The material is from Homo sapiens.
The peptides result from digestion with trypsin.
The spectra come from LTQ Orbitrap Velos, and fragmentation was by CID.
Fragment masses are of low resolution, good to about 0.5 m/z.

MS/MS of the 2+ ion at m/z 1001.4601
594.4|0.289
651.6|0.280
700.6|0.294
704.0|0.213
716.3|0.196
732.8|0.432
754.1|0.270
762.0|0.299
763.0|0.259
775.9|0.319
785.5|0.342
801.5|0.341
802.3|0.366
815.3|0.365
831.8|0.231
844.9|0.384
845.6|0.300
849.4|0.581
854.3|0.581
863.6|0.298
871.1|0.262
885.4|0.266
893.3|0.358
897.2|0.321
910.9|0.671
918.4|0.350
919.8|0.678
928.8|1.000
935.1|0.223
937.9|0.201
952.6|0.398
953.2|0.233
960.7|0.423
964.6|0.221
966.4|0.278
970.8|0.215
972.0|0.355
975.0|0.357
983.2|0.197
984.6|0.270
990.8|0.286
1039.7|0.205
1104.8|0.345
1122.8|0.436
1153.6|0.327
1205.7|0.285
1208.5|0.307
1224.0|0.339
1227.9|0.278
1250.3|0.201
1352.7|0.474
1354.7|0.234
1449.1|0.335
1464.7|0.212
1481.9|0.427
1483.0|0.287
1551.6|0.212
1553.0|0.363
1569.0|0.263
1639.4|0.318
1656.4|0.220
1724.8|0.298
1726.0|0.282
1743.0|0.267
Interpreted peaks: {"1153.6": "y_11", "844.9": "y_16++", "849.4": "b_8", "964.6": "b_9 +D", "1122.8": "b_11 +GT", "1352.7": "b_13 +TE", "1481.9": "b_14 +E", "1569.0": "b_15 +S", "1743.0": "b_17 +SS", "928.8": "b_18++ +L", "863.6": "y_8-NH3", "1205.7": "b_12-H2O", "1724.8": "b_17-H2O", "1483.0": "b_14 13C", "1726.0": "b_17-H2O 13C"}
Likeliest peptide: EALDIHAVDGTTEESSSLQ [almost certain]
Formula: C82H132N22O36
Theoretical neutral mass: 2000.9175 Da
Precursor error: -5.9 ppm
Share of listed intensity explained: 28%
Bonds covered: 9 of 18
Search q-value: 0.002
Protein: MAX gene-associated protein (MGA, Q8IWI9)
Protein positions: 672-690
Protein's organism: Homo sapiens
Precursor neutral mass: 2000.906 Da
Order not shown by the fragments: E1-L3, D4-V8, G10-T11, T12-E13